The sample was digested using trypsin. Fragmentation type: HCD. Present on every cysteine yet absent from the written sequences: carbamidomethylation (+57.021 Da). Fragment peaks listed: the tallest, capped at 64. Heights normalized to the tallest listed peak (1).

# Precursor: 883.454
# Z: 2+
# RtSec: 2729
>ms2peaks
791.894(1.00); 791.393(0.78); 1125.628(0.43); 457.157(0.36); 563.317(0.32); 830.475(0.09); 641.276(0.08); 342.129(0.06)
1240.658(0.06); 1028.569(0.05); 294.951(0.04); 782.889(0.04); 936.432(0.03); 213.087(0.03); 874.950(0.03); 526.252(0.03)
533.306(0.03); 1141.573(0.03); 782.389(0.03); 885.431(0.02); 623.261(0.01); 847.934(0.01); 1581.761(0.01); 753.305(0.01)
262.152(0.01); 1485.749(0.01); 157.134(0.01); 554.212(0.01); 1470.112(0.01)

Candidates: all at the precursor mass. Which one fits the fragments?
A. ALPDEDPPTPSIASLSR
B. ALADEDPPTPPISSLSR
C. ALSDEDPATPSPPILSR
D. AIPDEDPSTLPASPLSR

A
Matching the b and y ions to the spectrum gives 12 for A, 4 for B, 4 for C and 10 for D.

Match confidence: 99%
Annotation:
y2 262.152
y5 533.306
y8 830.475
y10 1028.569
y11 1125.628
y11^2 563.317
y12 1240.658
y15^2 791.393
y16^2 847.934
b5 526.252
b6 641.276
b9 936.432
y15-18^2 782.389
a2 157.134
internal PD 213.087
internal PDE 342.129
internal PDED 457.157
internal PDEDP 554.212
y15-18^2+i 782.889
y15^2+i 791.894